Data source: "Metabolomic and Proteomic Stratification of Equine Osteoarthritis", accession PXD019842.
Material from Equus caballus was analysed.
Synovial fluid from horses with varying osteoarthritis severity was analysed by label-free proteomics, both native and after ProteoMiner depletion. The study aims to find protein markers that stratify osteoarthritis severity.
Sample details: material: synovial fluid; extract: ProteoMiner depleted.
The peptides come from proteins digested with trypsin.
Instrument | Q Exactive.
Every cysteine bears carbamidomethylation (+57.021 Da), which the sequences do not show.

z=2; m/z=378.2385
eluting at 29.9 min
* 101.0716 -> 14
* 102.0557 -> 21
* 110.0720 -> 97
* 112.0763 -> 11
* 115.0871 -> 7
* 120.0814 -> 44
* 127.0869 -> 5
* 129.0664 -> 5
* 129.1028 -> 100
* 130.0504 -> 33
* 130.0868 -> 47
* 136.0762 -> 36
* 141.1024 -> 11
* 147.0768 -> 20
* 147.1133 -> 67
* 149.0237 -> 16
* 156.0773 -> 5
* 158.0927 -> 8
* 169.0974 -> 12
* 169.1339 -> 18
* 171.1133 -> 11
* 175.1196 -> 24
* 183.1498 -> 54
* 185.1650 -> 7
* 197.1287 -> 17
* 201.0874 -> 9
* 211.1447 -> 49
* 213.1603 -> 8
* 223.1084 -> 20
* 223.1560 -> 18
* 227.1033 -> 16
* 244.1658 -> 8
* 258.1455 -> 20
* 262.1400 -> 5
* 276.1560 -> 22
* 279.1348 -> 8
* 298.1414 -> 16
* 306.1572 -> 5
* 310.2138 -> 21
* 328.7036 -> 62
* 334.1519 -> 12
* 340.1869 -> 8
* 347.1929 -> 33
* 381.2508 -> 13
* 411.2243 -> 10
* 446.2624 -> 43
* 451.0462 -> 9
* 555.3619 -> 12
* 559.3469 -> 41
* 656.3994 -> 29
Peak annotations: y1 (147.1133), y2 (276.1560), y3 (347.1929), y4 (446.2624), y5 (559.3469), y6 (656.3994), y6++ (328.7036), b2 (197.1287), b3 (310.2138), y1-H2O (129.1028), y1-NH3 (130.0868), y2-H2O (258.1455), a2 (169.1339), internal PLVA (381.2508), Imm-E (102.0557)
Suggested sequence: VPLVAEK (confidence 0.99)
Modifications: none
Molecular formula: C35H62N8O10
Error: +4.7 ppm
Explained intensity: 47%
Cleavages seen: 6 of 6
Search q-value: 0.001